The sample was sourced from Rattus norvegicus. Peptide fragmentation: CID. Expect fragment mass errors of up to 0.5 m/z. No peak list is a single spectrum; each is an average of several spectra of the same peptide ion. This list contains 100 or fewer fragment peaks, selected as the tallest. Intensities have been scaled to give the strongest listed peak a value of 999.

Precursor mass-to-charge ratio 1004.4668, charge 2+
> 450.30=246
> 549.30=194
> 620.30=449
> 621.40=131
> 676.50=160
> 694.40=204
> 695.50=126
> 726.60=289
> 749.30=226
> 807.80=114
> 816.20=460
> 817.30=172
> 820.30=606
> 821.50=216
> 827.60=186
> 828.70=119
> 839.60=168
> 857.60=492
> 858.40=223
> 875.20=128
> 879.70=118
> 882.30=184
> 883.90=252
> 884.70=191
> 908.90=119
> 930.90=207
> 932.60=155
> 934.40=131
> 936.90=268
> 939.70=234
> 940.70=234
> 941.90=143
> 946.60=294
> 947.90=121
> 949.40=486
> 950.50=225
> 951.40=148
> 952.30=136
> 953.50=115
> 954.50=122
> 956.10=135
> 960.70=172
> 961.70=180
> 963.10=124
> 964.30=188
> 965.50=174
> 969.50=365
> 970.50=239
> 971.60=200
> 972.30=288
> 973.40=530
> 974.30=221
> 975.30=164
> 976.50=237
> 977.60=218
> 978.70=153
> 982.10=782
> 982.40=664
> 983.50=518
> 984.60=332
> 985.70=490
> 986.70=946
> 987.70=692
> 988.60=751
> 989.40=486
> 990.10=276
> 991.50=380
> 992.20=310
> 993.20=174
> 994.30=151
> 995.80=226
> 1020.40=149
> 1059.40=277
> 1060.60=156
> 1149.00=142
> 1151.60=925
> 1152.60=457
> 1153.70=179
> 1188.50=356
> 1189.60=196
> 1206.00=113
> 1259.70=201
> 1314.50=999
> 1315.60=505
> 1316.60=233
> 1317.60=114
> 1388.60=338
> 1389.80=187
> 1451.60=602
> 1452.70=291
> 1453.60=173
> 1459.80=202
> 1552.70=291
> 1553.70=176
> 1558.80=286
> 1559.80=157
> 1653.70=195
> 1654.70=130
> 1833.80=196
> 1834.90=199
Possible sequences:
1. GALLTTHYMAEAEAVC(+57.02)DR: very high, 99%
Mods: carbamidomethylation on C16
Formula: C84H134N24O29S2
Monoisotopic mass: 2006.9190 Da
Intensity explained: 46%
Bond coverage: 14 of 17
Order not fixed by the main ion series: G1-L3, C16-D17
Marked peaks: y3 (450.30) | y4 (549.30) | y5 (620.30) | y5 13C (621.40) | b7-H2O (676.50) | b7 (694.40) | y12++ (726.60) | y6 (749.30) | y7 (820.30) | y14++ (827.60) | b8 (857.60) | b8 13C (858.40) | y15++ (883.90) | y8 (949.40) | y8 13C (950.50) | b9 (988.60) | b9 13C (989.40) | y9 (1020.40) | b10 (1059.40) | b10 13C (1060.60) | y10 (1151.60) | y10 13C (1152.60) | b11 (1188.50) | b11 13C (1189.60) | b12 (1259.70) | y11 (1314.50) | y11 13C (1315.60) | b13 (1388.60) | y12 (1451.60) | y12 13C (1452.70) | b14 (1459.80) | y13 (1552.70) | y13 13C (1553.70) | b15 (1558.80) | b15 13C (1559.80) | y14 (1653.70) | y14 13C (1654.70) | b17 (1833.80) | b17 13C (1834.90)